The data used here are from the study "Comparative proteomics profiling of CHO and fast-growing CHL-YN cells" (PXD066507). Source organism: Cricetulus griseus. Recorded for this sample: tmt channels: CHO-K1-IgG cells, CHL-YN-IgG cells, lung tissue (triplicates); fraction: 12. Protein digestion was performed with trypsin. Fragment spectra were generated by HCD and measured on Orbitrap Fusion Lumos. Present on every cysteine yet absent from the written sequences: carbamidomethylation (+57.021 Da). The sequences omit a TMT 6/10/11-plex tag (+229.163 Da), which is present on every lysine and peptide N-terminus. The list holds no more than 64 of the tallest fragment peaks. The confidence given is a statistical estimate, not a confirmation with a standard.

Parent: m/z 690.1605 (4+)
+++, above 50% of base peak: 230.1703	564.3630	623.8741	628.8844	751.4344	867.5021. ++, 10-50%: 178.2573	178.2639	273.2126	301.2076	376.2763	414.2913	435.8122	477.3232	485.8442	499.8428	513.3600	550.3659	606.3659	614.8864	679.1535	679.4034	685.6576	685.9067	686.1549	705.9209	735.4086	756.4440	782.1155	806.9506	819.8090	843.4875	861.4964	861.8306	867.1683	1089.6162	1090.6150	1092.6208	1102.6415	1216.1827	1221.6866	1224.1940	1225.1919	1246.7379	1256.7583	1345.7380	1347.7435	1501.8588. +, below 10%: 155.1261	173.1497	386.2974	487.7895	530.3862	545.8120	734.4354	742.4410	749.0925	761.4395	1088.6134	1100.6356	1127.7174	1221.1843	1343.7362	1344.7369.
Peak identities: y1 +K = 376.2763 | y2 +T = 477.3232 | y3 +E = 606.3659 | y4 +E = 735.4086 | y7 +PGK = 1246.7379 | y7 2+ = 623.8741 | y10 +PGT = 1501.8588 | y10 2+ = 751.4344 | y14 3+ = 749.0925 | y15 3+ +V = 782.1155 | y16 3+ +I = 819.8090 | b1 +A = 301.2076 | b2 +I = 414.2913 | b3 +V = 513.3600 | b4 2+ +K = 435.8122 | b5 2+ +Q = 499.8428 | b6 +E = 1127.7174 | b6 2+ = 564.3630 | b7 +E = 1256.7583 | b7 2+ = 628.8844 | b9 2+ +PG = 705.9209 | b10 2+ +T = 756.4440 | y11-H2O 2+ = 806.9506 | a1 = 273.2126 | a2 = 386.2974 | p-H2O 4+ = 685.6576 | p-NH3 4+ = 685.9067 | tag ion = 230.1703 | p-NH3 4+ isotope = 686.1549
Call: AIVKQEEPGTPGKEETK
Certainty: confident, 99%
Next best: nothing close
Modified residues: only the fixed ones
Precursor mass error: +1.2 ppm
Backbone bonds with an ion: 13 of 16
Precursor neutral mass: 2756.613 Da